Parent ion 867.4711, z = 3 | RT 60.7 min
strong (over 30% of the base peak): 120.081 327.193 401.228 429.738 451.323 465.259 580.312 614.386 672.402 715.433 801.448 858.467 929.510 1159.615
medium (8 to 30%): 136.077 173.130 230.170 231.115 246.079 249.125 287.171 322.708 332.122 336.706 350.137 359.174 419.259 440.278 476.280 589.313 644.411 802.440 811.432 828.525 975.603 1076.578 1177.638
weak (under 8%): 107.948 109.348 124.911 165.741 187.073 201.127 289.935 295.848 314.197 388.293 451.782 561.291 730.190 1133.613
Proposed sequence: (tmtpro)-NGPVEGAFTVFSDFLTYK(tmtpro)
Reliability: 0.99
Precursor mass error: +3.7 ppm
Explained intensity: 61%
Protein match: Cathepsin B (Ctsb, P10605)
Protein positions: 246-263
Taxon: Mus musculus
Order taken from the database: P3-V4, V10-D13
Ion assignments: {"F immonium": 120.08, "Y immonium": 136.08, "int TV-CO": 173.13, "int EG": 187.07, "int TV": 201.13, "int FT-H2O": 231.12, "int FT": 249.13, "int FSD": 350.14, "b1": 419.26, "y1": 451.32, "b2": 476.28, "y2": 614.39, "a4": 644.41, "b4": 672.40, "y3": 715.43, "b5": 801.45, "y4": 828.53, "b6": 858.47, "b7": 929.51, "y5": 975.60, "b8": 1076.58, "b9-H2O": 1159.62, "b9": 1177.64}

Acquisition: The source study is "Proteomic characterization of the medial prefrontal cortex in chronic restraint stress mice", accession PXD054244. In terms of species, the sample is from Mus musculus. The sample: material: medial prefrontal cortex. The protease used was trypsin. Run on Orbitrap Fusion Lumos.